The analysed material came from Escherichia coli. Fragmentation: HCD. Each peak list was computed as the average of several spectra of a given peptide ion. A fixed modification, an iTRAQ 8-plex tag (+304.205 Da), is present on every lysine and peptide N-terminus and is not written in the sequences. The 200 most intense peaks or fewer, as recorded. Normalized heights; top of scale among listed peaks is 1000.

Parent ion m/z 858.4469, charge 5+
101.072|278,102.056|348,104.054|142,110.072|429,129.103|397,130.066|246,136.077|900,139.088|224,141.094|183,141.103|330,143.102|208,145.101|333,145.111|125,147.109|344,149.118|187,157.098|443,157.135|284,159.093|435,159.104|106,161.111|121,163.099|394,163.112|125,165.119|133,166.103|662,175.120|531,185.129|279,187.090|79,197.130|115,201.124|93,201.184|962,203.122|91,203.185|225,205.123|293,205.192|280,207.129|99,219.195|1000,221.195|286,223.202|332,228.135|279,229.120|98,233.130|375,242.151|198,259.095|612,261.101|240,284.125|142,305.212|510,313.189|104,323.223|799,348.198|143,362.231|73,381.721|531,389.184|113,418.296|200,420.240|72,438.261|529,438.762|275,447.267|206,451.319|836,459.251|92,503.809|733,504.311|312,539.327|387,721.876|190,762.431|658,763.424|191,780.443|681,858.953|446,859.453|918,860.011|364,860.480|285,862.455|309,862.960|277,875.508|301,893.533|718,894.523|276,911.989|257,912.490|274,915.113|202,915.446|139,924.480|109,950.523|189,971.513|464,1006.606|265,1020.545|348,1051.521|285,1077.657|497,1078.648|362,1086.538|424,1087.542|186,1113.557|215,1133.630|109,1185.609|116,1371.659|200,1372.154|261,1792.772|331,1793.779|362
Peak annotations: [(175.120, "y1"), (459.251, "y3"), (971.513, "y8"), (1086.538, "y9"), (1792.772, "y15"), (1371.659, "y20^2"), (780.443, "b5"), (893.533, "b6"), (1006.606, "b7"), (1077.657, "b8"), (762.431, "b5-H2O"), (875.508, "b6-H2O"), (228.135, "internal AGV"), (242.151, "internal IAG"), (284.125, "internal PGE"), (313.189, "internal AQL"), (389.184, "internal PYQ"), (950.523, "internal PYQEK"), (101.072, "Q immonium"), (102.056, "E immonium"), (104.054, "M immonium"), (110.072, "H immonium"), (136.077, "Y immonium"), (305.212, "cleaved tag"), (763.424, "b5-H2O isotope"), (894.523, "b6 isotope"), (1078.648, "b8 isotope"), (1087.542, "y9 isotope"), (1372.154, "y20^2 isotope"), (1793.779, "y15 isotope")]
Best match: TSSLSILAIAGVEPYQEKPGEEYMN[Deamidated]EAQLAHFR
Match confidence: 90%
Could also be: none close
Chemical formula: C177[13C]14H299N47[15N]2O60S | Calculated monoisotopic mass: 4287.1983 Da | Matched intensity: 34% | Backbone bonds with an ion: 10 of 32 | Organism: Escherichia coli